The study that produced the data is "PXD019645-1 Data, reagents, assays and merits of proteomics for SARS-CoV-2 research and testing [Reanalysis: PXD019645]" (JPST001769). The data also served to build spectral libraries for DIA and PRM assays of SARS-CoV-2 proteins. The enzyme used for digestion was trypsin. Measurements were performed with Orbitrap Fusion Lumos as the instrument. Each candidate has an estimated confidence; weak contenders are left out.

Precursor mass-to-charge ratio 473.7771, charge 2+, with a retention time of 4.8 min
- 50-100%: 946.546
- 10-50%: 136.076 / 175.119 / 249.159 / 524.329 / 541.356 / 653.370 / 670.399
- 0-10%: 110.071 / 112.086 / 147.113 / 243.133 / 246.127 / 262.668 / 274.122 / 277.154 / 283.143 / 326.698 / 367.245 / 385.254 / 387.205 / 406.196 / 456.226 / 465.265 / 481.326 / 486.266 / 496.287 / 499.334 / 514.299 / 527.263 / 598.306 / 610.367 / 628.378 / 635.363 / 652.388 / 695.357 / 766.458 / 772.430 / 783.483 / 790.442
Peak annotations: 946.546 (prec), 541.356 (y4), 249.159 (a2), 136.076 (immonium Y), 175.119 (y1), 670.399 (y5), 653.370 (y5-17), 524.329 (y4-17), 277.154 (b2), 783.483 (y6), 772.430 (b6), 496.287 (internal-EPLR), 326.698 (y5-18^2+), 766.458 (y6-17), 367.245 (internal-PLR), 112.086 (immonium R-17), 652.388 (y5-18), 465.265 (prec-17^2+), 243.133 (internal-IE), 262.668 (y4-17^2+), 406.196 (b3)
Ranked matches: {"YIEPLRR": 0.95}
Molecular formula: C43H71N13O11; Theoretical neutral mass: 945.5396 Da; Mass error: +0.0 ppm; Share of listed intensity explained: 87%; Backbone bonds with an ion: 4 of 6; Neutral mass: 945.540 Da; Residues the ladder does not order: P4-R6